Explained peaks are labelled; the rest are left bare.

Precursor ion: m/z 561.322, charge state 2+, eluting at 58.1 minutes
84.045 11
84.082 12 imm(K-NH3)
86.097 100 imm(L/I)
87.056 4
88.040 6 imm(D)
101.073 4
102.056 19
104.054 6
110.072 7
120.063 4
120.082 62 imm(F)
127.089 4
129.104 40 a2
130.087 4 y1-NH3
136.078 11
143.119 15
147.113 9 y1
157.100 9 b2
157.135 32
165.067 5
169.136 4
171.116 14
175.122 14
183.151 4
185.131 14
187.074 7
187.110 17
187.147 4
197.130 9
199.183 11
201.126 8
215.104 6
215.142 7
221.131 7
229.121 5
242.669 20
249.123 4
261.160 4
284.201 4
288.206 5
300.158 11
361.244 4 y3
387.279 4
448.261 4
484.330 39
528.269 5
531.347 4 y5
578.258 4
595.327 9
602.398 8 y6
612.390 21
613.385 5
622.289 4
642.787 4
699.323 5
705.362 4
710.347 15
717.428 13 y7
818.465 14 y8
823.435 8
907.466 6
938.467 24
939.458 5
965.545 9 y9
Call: GVFTDAGLTLK (probable)
Calculated mass: 1120.6128 Da
Matched intensity: 39%
Bonds covered: 7 of 10
Source protein: Complement C3 (C3, Q2UVX4)
Neutral mass: 1120.629 Da
Cleavage: one end was not made by the enzyme

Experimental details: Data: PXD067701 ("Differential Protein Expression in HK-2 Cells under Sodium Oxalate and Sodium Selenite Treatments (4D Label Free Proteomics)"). Derived from Homo sapiens. Recorded for this sample: strain: HK-2; material: cells; treatment: sodium oxalate. Proteolysis: trypsin. Peptides were fragmented with HCD and the spectra were recorded on Q Exactive.